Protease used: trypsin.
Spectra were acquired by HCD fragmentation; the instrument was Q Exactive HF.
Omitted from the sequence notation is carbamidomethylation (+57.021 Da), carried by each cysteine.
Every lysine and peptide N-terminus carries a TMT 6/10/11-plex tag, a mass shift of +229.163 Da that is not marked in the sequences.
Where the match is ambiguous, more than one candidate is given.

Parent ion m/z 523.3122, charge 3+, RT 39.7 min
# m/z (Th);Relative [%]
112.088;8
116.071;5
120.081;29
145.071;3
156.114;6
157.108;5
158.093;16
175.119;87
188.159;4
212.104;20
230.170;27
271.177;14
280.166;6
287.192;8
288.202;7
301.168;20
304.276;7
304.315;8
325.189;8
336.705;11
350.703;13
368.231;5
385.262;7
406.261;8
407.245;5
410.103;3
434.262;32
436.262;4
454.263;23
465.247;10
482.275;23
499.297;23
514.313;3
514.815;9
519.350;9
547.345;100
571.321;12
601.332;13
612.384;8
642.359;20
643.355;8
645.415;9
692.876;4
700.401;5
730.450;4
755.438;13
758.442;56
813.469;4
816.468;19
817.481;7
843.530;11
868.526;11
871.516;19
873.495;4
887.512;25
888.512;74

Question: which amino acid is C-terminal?
The residue is arginine (R).

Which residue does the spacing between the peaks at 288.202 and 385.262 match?
Here the gap is 97.060, a match for proline (P) with its residue mass of 97.053.

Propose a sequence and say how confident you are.
SHFVLIAGEPLR (confidence 99%)

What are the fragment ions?
175.119 y1
288.202 y2
385.262 y3
571.321 y5
642.359 y6
755.438 y7
868.526 y8
454.263 b2
601.332 b3
301.168 b3^2
700.401 b4
350.703 b4^2
813.469 b5
407.245 b5^2
499.297 b7^2
157.108 y1-H2O
158.093 y1-NH3
271.177 y2-NH3
368.231 y3-NH3
112.088 imm R-NH3
120.081 imm F
230.170 intact tag

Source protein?
Pirin (Pir, Q5M827), residues 236 to 247.

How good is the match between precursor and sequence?
Error in ppm: +4.0 (calculated m/z 523.3101).